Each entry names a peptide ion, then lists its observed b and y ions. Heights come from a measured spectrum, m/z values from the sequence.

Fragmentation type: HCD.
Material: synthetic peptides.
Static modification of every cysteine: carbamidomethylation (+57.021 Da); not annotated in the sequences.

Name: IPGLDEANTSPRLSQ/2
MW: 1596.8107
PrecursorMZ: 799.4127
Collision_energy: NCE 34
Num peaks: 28
147.076 9 y1
211.144 15 b2
234.108 7 y2
268.166 61 b3
347.193 1 y3
381.250 5 b4
496.277 8 b5
503.294 5 y4
600.346 45 y5
625.319 3 b6
626.320 4 b12(2+)
687.378 41 y6
694.344 1 y13(2+)
696.356 2 b7
726.378 1 b14(2+)
742.871 100 y14(2+)
788.426 39 y7
810.399 2 b8
902.469 53 y8
911.447 1 b9
973.506 57 y9
998.479 1 b10
1102.549 42 y10
1217.576 55 y11
1251.633 1 b12
1330.660 13 y12
1387.681 55 y13
1484.734 14 y14

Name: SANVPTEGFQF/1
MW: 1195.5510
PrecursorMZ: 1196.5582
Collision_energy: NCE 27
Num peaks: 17
159.076 1 b2
273.119 10 b3
294.145 4 y2
372.188 9 b4
441.213 1 y3
469.241 2 b5
498.235 1 y4
570.288 2 b6
627.277 4 y5
699.331 7 b7
728.325 2 y6
756.352 4 b8
825.378 100 y7
903.421 11 b9
924.446 6 y8
1031.479 6 b10
1038.489 1 y9

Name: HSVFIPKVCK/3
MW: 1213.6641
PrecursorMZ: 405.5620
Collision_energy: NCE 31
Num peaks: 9
147.113 100 y1
225.098 18 b2
307.143 37 y2
316.183 35 y5(2+)
324.167 33 b3
406.212 72 y3
471.235 67 b4
534.307 15 y4
631.360 70 y5

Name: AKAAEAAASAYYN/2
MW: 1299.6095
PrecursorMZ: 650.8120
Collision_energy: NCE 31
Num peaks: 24
133.061 88 y1
200.139 5 b2
271.176 3 b3
296.124 100 y2
307.169 1 b7(2+)
342.214 5 b4
342.687 1 b8(2+)
386.203 4 b9(2+)
421.722 4 b10(2+)
459.187 7 y3
471.256 10 b5
503.254 2 b11(2+)
530.225 1 y4
542.293 12 b6
613.330 16 b7
617.257 2 y5
684.367 18 b8
688.294 2 y6
759.331 1 y7
771.400 14 b9
830.368 1 y8
842.437 50 b10
1005.500 65 b11
1168.563 13 b12

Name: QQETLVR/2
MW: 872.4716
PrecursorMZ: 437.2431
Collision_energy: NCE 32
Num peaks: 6
175.119 77 y1
274.187 59 y2
387.271 38 y3
488.319 63 y4
617.362 100 y5
745.420 9 y6

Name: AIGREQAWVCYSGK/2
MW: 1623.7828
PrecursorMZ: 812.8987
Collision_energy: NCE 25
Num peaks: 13
147.113 80 y1
204.134 50 y2
291.166 66 y3
454.230 61 y4
527.294 34 b5
614.260 88 y5
713.329 59 y6
912.469 61 b8
1011.537 100 b9
1171.568 40 b10
1334.631 43 b11
1421.663 36 b12
1478.685 46 b13

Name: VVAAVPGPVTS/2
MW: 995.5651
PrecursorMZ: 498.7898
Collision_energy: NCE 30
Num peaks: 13
106.050 14 y1
199.144 42 b2
207.098 63 y2
270.181 33 b3
341.218 92 b4
403.219 11 y4
440.287 34 b5
460.240 5 y5
557.293 100 y6
594.361 26 b7
656.361 7 y7
691.414 5 b8
790.482 4 b9

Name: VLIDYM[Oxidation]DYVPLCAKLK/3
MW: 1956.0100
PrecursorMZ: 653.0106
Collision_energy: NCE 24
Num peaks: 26
147.113 2 y1
213.160 40 b2
260.197 1 y2
326.244 4 b3
388.292 1 y3
415.252 23 y7(2+)
441.271 2 b4
459.329 2 y4
464.786 1 y8(2+)
546.318 1 y9(2+)
603.831 1 y10(2+)
604.334 2 b5
619.360 3 y5
677.349 4 y11(2+)
732.444 1 y6
758.881 13 y12(2+)
816.394 39 y13(2+)
829.496 51 y7
866.396 7 b7
872.936 100 y14(2+)
928.565 5 y8
929.478 13 y15(2+)
1029.460 8 b8
1091.628 3 y9
1128.528 2 b9
1206.655 2 y10